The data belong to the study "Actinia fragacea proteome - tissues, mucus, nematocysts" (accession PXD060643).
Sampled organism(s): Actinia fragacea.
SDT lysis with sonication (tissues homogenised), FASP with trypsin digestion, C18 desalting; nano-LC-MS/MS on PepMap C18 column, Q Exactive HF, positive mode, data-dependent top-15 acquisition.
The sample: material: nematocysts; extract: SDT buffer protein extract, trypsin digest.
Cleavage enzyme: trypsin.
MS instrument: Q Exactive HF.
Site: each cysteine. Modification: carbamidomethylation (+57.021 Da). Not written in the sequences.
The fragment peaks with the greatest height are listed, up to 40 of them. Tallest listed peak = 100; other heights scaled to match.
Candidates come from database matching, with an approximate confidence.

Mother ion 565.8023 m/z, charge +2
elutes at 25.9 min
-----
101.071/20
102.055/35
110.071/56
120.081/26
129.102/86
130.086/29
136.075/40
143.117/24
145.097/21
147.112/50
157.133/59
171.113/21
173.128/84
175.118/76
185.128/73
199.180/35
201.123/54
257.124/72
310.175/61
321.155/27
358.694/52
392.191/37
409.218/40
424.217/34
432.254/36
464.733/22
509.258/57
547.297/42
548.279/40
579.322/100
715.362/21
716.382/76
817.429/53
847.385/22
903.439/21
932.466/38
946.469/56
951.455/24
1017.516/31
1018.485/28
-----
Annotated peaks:
  102.055 Imm-E
  110.071 Imm-H
  120.081 Imm-F
  143.117 internal-GL-CO
  157.133 a2
  171.113 internal-GL
  175.118 y1
  185.128 b2
  358.694 y6²⁺
  409.218 y7²⁺
  432.254 y4
  464.733 y8-H2O²⁺
  509.258 y9²⁺
  579.322 y5
  716.382 y6
  817.429 y7
  946.469 y8
  1017.516 y9
Peptide call: LAETHFSGLR (confidence 0.99)
Modified residues: none; Precursor error: +1.8 ppm; Bonds covered: 7 of 9; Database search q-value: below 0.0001; Source protein: Mitochondrial-processing peptidase subunit beta (LOC116305449, A0A6P8IZ41); Order not shown by the fragments: S7-L9